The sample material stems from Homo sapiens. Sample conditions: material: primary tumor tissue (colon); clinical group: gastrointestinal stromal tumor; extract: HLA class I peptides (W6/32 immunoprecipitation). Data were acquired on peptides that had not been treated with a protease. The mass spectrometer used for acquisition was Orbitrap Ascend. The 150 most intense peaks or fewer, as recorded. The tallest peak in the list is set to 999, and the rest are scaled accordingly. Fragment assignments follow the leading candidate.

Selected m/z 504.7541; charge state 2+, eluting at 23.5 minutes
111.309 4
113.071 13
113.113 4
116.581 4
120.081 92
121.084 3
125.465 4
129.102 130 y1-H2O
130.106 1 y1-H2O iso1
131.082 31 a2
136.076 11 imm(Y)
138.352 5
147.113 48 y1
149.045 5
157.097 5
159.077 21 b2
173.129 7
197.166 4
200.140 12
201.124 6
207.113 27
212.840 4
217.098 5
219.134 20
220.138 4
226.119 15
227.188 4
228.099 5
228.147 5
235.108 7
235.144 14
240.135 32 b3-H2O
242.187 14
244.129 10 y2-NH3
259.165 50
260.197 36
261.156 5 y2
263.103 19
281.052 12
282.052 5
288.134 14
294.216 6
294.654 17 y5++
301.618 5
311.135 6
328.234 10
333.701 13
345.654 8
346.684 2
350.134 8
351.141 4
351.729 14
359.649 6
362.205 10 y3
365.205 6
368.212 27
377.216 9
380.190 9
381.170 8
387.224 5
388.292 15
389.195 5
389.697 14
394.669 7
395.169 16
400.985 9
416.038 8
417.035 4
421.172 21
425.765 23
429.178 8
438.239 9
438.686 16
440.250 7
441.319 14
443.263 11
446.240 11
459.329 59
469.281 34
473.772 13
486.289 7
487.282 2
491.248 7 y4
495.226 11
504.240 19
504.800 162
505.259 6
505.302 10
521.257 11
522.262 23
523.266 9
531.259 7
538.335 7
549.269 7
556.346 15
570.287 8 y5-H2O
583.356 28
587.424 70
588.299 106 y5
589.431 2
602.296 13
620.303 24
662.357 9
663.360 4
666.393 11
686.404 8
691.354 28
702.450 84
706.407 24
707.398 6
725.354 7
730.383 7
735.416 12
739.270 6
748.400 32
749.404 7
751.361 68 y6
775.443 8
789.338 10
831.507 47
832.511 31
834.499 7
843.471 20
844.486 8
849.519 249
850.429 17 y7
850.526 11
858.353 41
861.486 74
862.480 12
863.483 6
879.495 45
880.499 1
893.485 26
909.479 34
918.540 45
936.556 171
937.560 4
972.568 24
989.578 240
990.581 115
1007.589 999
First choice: GTVYPETNK
ID confidence: good, 90%
Molecular formula: C44H69N11O16 | Monoisotopic mass: 1007.4924 Da | Mass error: +1.3 ppm | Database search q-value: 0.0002 | Protein match: NEDD4-binding protein 1 (N4BP1, O75113) | Location: 400-408 | Organism: Homo sapiens | Observed mass: 1007.494 Da
Further peaks fit a co-eluting peptide: ASFDKAKLK [z=2] - y2 at 260.197; y3 at 388.292; b4 at 421.172; y4 at 459.329; b5 at 549.269; y5 at 587.424; b6 at 620.303; y6 at 702.450; b7 at 748.400; y7 at 849.519; b8 at 861.486; y8 at 936.556